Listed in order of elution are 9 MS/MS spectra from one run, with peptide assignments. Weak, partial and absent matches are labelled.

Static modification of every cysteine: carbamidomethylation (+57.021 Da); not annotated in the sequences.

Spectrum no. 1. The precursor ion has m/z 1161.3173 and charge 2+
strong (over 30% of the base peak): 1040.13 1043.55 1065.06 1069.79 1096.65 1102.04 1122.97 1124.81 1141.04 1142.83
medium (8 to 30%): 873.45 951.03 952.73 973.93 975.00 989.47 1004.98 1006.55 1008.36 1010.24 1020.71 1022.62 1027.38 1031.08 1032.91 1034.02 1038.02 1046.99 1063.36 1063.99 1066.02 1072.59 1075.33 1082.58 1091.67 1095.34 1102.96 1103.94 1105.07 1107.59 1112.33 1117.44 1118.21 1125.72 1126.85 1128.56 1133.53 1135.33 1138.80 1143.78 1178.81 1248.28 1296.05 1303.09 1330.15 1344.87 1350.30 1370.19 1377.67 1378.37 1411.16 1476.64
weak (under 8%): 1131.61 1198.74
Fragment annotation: -
Leading candidate: unknown

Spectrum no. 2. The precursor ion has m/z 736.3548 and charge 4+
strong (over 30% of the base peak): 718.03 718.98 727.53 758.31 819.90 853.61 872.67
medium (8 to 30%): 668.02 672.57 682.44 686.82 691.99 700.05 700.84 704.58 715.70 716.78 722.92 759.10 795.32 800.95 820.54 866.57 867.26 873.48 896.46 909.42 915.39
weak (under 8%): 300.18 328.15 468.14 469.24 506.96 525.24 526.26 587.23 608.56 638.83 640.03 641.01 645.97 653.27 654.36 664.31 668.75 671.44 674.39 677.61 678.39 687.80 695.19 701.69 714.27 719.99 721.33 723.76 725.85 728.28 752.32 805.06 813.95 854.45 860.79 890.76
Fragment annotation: y7 = 587.23 | y8 = 674.39 | y25(3+) = 691.99 | y26(3+) = 715.70 | y28(3+) = 758.31 | y29(3+) = 800.95 | y30(3+) = 819.90 | y31(3+) = 853.61 | y32(3+) = 872.67 | y33(3+) = 896.46 | y34(3+) = 915.39 | b5 = 328.15 | b9 = 671.44 | b8-H2O = 525.24 | b9-H2O = 653.27 | b19-H2O(2+) = 722.92 | b17(2+) or y24(3+) = 668.02 | y22(2+) or y34-H2O(3+) = 909.42
Leading candidate: AGAGAGTGQGAAAGQAHGAPGATAAGSGHSGAAAAAR
Match confidence: 90%
PTMs: none
Molecular formula: C117H188N46O44
Precursor mass error: +0.5 ppm
Cleavages seen: 11 of 36
Source protein: FHA domain-containing protein (CHLRE_16g660100v5, A0A2K3CTH2)
Location: 231-267

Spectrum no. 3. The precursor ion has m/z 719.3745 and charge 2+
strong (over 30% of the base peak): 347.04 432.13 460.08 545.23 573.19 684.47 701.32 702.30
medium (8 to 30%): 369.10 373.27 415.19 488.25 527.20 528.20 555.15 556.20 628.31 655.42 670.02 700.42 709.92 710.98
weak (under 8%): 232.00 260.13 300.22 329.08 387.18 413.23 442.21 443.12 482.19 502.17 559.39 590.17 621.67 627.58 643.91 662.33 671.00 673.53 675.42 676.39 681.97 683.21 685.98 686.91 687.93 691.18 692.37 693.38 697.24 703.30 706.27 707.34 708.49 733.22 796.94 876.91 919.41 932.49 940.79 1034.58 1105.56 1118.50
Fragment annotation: -
Leading candidate: no peptide assigned

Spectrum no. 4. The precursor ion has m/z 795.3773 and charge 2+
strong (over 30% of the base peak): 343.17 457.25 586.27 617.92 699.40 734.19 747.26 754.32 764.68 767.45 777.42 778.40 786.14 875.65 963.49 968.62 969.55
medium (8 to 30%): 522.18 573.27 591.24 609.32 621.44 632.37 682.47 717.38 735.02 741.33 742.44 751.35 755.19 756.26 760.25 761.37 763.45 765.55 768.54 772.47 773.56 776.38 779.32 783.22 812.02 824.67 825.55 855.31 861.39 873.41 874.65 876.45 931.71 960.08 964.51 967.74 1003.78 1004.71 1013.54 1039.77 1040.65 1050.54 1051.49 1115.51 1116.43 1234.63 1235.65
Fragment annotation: y3 = 343.17 | y4 = 457.25 | y5 = 586.27 | y6 = 699.40 | y8 = 963.49 | y9 = 1050.54 | y11 = 1234.63 | y11(2+) = 617.92 | b5-H2O = 522.18 | b8-H2O = 873.41 | b10-H2O = 1115.51 | prec-H2O(2+) = 786.14 | y8 M+1 = 964.51 | y9 M+1 = 1051.49 | b10-H2O M+1 = 1116.43 | y11 M+1 = 1235.65
Leading candidate: EPEPSSYTLENPAR
Match confidence: 99%
PTMs: none
Molecular formula: C68H104N18O26
Precursor mass error: +2.0 ppm
Cleavages seen: 7 of 13
Source protein: 26S proteasome non-ATPase regulatory subunit 1 homolog (CHLRE_17g727950v5, A0A2K3CQS9)
Location: 920-933

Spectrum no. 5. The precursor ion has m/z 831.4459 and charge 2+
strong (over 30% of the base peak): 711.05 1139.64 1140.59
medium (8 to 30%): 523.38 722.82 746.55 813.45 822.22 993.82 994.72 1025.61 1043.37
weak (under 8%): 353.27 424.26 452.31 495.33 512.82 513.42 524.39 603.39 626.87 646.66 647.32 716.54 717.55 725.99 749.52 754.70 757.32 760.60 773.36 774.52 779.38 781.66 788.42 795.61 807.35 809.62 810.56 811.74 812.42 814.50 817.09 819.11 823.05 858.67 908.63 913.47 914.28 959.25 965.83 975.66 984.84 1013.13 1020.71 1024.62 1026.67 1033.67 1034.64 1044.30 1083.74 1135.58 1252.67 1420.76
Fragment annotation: y5 = 603.39 | y9 = 913.47 | y11 = 1139.64 | y12 = 1252.67 | y12(2+) = 626.87 | y14 = 1420.76 | y14(2+) = 711.05 | y15(2+) = 746.55 | b6 = 523.38 | b8 = 749.52 | y10-H2O = 1024.62 | y10-NH3 = 1025.61 | a6 = 495.33 | prec-H2O(2+) = 822.22 | b6 M+1 = 524.39 | y9 M+1 = 914.28 | y10-NH3 M+1 = 1026.67 | y11 M+1 = 1140.59
Leading candidate: AVAPALPEPAAAIEDAR
Match confidence: 90%
PTMs: none
Molecular formula: C73H120N20O24
Precursor mass error: -0.7 ppm
Cleavages seen: 6 of 16
Source protein: Methyl-accepting transducer domain-containing protein (CHLRE_12g560450v5, A0A2K3D5H8)
Location: 162-178

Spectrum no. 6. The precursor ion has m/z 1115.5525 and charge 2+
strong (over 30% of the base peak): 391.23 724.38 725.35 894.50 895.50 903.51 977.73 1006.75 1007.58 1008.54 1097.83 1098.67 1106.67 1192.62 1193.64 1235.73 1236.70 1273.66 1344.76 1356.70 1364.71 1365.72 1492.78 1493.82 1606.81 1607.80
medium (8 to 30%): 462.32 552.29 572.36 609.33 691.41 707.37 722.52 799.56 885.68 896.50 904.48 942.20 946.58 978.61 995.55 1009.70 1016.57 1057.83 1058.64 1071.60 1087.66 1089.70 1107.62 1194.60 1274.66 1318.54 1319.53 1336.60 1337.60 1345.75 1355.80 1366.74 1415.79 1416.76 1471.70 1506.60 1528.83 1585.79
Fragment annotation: y5 = 572.36 | y7 = 799.56 | y8 = 946.58 | y10 = 1235.73 | y11 = 1364.71 | y12 = 1492.78 | y13 = 1606.81 | y15(2+) = 942.20 | y16(2+) = 977.73 | b8 = 995.55 | y10-H2O(2+) = 609.33 | y10 M+1 = 1236.70 | y11 M+1 = 1365.72 | y12 M+1 = 1493.82 | y13 M+1 = 1607.80
Leading candidate: FEAYLNKEECFNINALVR
Match confidence: 99%
PTMs: only the fixed ones
Molecular formula: C100H152N26O30S
Precursor mass error: +0.7 ppm
Cleavages seen: 9 of 17
Source protein: Uncharacterized protein (CHLRE_12g520600v5, A8J5Y7)
Location: 98-115

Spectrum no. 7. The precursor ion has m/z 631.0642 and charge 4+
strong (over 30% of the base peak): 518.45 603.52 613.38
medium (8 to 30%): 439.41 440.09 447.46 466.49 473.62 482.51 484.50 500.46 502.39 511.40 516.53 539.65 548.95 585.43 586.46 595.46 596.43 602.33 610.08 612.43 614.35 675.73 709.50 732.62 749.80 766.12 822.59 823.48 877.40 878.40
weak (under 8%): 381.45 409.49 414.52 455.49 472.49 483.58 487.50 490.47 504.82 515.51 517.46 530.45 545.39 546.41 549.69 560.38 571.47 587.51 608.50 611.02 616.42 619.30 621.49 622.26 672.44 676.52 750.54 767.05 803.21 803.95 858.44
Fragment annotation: -
Leading candidate: no peptide assigned

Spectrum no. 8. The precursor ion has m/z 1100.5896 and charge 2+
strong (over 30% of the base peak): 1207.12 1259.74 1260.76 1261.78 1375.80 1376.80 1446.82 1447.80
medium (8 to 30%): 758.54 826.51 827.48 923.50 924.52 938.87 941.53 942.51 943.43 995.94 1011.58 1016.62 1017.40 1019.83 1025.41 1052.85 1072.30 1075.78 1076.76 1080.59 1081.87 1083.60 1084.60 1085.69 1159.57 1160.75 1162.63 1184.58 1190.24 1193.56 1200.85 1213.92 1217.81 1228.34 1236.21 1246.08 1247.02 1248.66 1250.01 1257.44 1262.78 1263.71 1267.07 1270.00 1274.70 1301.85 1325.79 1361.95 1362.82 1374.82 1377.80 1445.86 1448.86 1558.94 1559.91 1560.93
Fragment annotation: y7 = 758.54 | y11 = 1162.63 | y12 = 1259.74 | y13 = 1374.82 | y14 = 1445.86 | y15 = 1558.94 | b7 = 826.51 | b8 = 941.53 | b8-H2O = 923.50
Leading candidate: VFMTYLADPFSAVQVLATVK
Match confidence: 80%
Other possibilities: something else (confidence 20%)

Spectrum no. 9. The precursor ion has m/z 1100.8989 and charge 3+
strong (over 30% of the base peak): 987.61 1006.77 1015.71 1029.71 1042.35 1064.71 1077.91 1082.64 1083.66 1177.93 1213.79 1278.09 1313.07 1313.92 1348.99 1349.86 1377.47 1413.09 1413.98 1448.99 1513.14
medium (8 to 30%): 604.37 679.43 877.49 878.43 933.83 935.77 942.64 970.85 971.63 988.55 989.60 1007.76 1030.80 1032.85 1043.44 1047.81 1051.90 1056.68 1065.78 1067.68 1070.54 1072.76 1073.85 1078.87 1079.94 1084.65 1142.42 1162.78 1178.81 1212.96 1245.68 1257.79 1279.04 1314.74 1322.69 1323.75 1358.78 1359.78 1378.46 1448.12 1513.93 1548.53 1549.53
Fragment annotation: -
Leading candidate: unassigned

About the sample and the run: The sample was taken from Chlamydomonas reinhardtii. Sample conditions: run type: fraction series; material: whole cells; fraction: 50. Proteolytic enzyme: trypsin. Which fragmentation method? CID. Fragment tolerance: 0.5 m/z.